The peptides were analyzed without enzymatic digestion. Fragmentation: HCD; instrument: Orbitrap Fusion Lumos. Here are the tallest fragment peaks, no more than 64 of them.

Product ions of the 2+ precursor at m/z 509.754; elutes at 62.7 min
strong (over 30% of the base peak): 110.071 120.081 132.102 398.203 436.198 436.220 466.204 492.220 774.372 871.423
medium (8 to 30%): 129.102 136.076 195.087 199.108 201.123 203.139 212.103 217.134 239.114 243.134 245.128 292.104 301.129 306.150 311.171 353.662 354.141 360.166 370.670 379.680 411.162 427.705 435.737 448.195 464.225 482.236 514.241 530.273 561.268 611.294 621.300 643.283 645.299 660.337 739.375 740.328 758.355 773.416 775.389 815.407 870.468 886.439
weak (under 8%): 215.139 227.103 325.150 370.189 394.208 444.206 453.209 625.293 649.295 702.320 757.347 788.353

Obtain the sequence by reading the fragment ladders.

Converting the precursor at m/z 509.754 (2+) to neutral mass gives 1017.493 Da.

We read the y series from the C-terminus, starting from water plus a proton (19.018):
y1 132.102: +113.084 = L/I
y3 398.203: +266.101 = possibly E + H
y4 561.268: +163.065 = Y
y5 660.337: +99.069 = V
y6 774.372: +114.035 = N
y7 871.423: +97.051 = P
MH+ minus the last y ion: 147.08 = F

From a start of one proton (1.007), the b ions read from the N-terminal end:
b2 245.128: +244.121 = possibly F + P, or L/I + M
b(n) 621.300: +376.172 = unidentified residues
b(n) 758.355: +137.055 = H
The gap from the last b ion to the whole peptide (MH+, less water) is 242.14, which corresponds to possibly E + L/I, or K + N

Joining the ladders at b 758.355 and y 132.102: 129.05 = E

This spectrum was matched to FPNVYHEL, which has a computed mass of 1017.492 Da. Caveat: nothing in these steps tells L from I.

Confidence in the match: confident
What each peak is: 110.071 = immonium H | 120.081 = immonium F | 132.102 = y1 | 136.076 = immonium Y | 212.103 = PN internal | 217.134 = a2 | 243.134 = y2-H2O | 245.128 = b2 | 301.129 = YH internal | 311.171 = PNV internal | 379.680 = b6++ | 398.203 = y3 | 427.705 = y7-NH3++ | 436.220 = y7++ | 444.206 = b7++ | 514.241 = NVYH internal | 561.268 = y4 | 611.294 = PNVYH internal | 621.300 = b5 | 660.337 = y5 | 757.347 = y6-NH3 | 758.355 = b6 | 774.372 = y6 | 871.423 = y7